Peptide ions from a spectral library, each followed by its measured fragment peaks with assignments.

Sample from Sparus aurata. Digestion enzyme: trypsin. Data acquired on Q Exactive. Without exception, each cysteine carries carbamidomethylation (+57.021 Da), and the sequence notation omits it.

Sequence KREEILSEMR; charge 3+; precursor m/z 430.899
92.489 / 0.09; 98.984 / 0.13; 102.055 / 0.27 "E immonium"; 104.053 / 0.10 "M immonium"; 110.071 / 0.17;
112.087 / 0.10 "R-NH3 immonium"; 113.071 / 0.09; 120.081 / 0.08; 122.405 / 0.05; 129.102 / 0.21;
130.086 / 0.13; 147.112 / 0.25; 157.133 / 0.07; 167.081 / 0.06; 169.133 / 0.12;
175.119 / 0.37 "y(1)"; 183.112 / 0.07; 185.092 / 0.14; 187.144 / 0.15; 197.128 / 0.17;
201.123 / 0.10; 203.102 / 0.24; 215.138 / 0.06; 217.081 / 0.09; 227.101 / 0.06;
228.330 / 0.06; 231.097 / 0.16; 234.144 / 0.06; 246.181 / 0.11; 263.633 / 0.07 "b(4)-NH3(2+)";
266.149 / 0.10; 283.038 / 0.05; 284.160 / 0.05; 288.202 / 0.27; 289.132 / 0.14 "y(2)-NH3";
306.159 / 0.50 "y(2)"; 306.176 / 0.10; 314.692 / 0.57; 322.099 / 0.05; 331.197 / 0.16;
360.027 / 0.08; 371.233 / 0.24; 374.208 / 0.07; 382.229 / 0.06; 412.255 / 0.09;
435.201 / 0.24 "y(3)"; 498.265 / 0.09; 517.270 / 0.11; 522.233 / 1.00 "y(4)"; 525.278 / 0.06 "b(4)-H2O";
526.260 / 0.25 "b(4)-NH3"; 543.287 / 0.38 "b(4)"; 550.262 / 0.09; 553.320 / 0.13; 628.375 / 0.16 "a(5)";
630.356 / 0.26; 635.317 / 0.38 "y(5)"; 639.343 / 0.15 "b(5)-NH3"; 656.371 / 0.34 "b(5)"; 666.400 / 0.09;
735.875 / 0.08; 813.414 / 0.06; 850.014 / 0.06; 971.922 / 0.05
Confidence: 0.99